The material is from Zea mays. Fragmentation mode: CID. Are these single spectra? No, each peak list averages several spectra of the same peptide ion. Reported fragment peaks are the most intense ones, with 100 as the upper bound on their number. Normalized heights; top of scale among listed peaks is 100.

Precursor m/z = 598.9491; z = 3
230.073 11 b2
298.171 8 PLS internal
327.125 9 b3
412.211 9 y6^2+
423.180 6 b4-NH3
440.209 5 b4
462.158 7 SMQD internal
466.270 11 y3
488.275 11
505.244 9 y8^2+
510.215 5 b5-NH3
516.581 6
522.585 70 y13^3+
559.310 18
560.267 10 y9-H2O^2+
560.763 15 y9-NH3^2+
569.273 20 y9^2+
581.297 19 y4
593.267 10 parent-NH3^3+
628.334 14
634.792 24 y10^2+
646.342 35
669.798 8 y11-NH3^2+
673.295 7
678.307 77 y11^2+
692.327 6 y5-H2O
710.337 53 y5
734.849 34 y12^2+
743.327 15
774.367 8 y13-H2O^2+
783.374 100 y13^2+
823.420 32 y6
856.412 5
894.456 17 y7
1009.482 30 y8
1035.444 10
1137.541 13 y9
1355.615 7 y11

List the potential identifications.
1. DNPLSMQDALEDYKR (prob. 0.99)